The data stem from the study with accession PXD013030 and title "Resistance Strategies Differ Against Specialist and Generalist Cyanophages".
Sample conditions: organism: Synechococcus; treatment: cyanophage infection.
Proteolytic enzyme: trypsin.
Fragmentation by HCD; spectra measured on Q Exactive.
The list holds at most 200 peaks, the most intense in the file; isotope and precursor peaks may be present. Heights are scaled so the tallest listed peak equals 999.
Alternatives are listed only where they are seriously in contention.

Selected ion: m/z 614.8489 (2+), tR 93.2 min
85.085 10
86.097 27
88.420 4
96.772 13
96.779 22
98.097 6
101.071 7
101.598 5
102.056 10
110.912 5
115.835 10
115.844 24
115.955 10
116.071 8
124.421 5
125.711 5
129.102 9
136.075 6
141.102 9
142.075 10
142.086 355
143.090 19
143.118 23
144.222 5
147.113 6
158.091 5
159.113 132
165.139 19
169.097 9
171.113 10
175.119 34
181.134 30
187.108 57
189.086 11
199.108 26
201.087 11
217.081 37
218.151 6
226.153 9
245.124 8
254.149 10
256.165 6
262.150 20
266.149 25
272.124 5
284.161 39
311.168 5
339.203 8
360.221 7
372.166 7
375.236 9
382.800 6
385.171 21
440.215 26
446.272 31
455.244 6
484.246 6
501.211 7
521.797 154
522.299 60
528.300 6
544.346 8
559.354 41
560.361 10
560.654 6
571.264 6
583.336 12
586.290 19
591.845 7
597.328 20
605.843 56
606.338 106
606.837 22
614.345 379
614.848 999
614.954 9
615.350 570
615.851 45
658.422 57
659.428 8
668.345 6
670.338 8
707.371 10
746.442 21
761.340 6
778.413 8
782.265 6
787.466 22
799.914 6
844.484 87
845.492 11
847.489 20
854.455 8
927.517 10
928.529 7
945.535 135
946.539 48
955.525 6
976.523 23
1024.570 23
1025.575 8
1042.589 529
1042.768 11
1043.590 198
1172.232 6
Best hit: K[Carboxymethyl]PTGEVLAISR [75%]
Measured neutral mass: 1227.683 Da
Fragment matches: 86.097: immonium L/I; 102.056: immonium E; 158.091: y1-NH3; 159.113: a1; 171.113: internal PT-CO; 175.119: y1; 199.108: internal PT; 245.124: y2-NH3; 256.165: a2; 262.150: y2; 266.149: b2-H2O; 284.161: b2; 375.236: y3; 385.171: internal PTGE; 446.272: y4; 484.246: internal PTGEV; 521.797: y10²⁺; 522.299: y10²⁺ M+1; 559.354: y5; 560.361: y5 M+1; 571.264: b5; 597.328: internal PTGEVL; 605.843: p-H2O²⁺; 606.338: p-NH3²⁺; 606.837: p-NH3²⁺ M+1; 614.848: p²⁺; 615.350: p²⁺ M+1; 615.851: p²⁺ M+2; 658.422: y6; 659.428: y6 M+1; 670.338: b6; 787.466: y7; 844.484: y8; 845.492: y8 M+1; 854.455: b8; 927.517: y9-H2O; 928.529: y9-H2O M+1; 945.535: y9; 946.539: y9 M+1; 1024.570: y10-H2O; 1025.575: y10-H2O M+1; 1042.589: y10; 1043.590: y10 M+1